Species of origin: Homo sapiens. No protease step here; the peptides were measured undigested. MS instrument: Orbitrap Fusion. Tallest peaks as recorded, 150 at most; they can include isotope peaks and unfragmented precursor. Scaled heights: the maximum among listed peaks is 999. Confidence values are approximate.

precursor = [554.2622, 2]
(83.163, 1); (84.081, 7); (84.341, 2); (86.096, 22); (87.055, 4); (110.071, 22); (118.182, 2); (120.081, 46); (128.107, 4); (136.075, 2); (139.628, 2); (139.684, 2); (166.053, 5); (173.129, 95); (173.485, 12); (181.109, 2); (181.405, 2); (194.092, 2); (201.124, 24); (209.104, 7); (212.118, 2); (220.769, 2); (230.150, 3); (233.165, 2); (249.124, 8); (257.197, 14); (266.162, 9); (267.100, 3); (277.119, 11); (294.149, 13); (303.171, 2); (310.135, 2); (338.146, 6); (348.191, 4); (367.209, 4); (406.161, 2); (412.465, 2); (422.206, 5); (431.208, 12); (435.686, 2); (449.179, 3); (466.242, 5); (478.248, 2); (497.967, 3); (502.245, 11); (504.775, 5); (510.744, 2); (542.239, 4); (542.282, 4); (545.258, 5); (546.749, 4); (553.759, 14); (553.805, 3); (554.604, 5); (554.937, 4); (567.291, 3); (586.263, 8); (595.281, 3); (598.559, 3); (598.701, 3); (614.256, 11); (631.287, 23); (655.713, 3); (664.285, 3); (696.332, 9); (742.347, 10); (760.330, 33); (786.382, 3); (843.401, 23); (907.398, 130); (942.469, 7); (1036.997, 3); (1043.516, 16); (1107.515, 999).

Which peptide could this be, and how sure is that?
SLFEEAHKM[Oxidation] (almost certain, 99%)

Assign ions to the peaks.
166.053 y_1+, 294.149 y_2+, 431.208 y_3+, 502.245 y_4+, 631.287 y_5+, 760.330 y_6+, 907.398 y_7+, 510.744 y_8++, 201.124 b_2+, 348.191 b_3+, 942.469 b_8+, 230.150 y_2-CH4SO+, 277.119 y_2-NH3+, 367.209 y_3-CH4SO+, 567.291 y_5-CH4SO+, 614.256 y_5-NH3+, 696.332 y_6-CH4SO+, 843.401 y_7-CH4SO+, 173.129 a_2+, 545.258 p-H2O++, 1107.515 p+, 338.146 int(EAH), 406.161 int(FEE), 466.242 int(EAHK), 84.081 imm K-NH3, 86.096 imm L/I, 110.071 imm H, 120.081 imm F